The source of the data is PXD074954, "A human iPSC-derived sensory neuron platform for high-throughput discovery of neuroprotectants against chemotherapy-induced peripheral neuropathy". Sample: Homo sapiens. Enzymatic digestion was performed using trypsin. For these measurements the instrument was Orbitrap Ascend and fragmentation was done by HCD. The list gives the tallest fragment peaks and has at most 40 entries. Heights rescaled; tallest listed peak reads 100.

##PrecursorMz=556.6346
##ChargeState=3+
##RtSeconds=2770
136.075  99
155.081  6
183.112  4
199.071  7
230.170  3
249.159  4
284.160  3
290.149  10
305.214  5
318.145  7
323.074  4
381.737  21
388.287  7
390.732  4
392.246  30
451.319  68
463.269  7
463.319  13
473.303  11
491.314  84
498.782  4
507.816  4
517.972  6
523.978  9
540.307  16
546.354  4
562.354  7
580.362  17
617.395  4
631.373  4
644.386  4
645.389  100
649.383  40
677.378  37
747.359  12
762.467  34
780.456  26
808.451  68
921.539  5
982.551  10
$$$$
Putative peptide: [TMTpro]-SVPGYLS[Phospho]EK[TMTpro]
ID confidence: 99%
Calculated monoisotopic mass: 1666.8828 Da | Error: -0.5 ppm | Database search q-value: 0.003 | From protein: Ankyrin repeat domain-containing protein 11 (ANKRD11, Q6UB99) | Organism: Homo sapiens | Neutral mass: 1666.882 Da | Residues the ladder does not order: P3-G4
Peak annotations:
136.075	immonium Y
155.081	PG internal
305.214	whole tag
318.145	PGY internal
381.737	y4-H3PO4^2
392.246	b1
451.319	y1
463.269	y5-H3PO4^2
463.319	a2
473.303	b2-H2O
491.314	b2
523.978	prec-H3PO4^3
540.307	y7-H3PO4^2
562.354	y2-H2O
580.362	y2
617.395	a4
645.389	b4
649.383	y3-H3PO4
747.359	y3
762.467	y4-H3PO4
780.456	a5
808.451	b5
921.539	b6
982.551	y6-H3PO4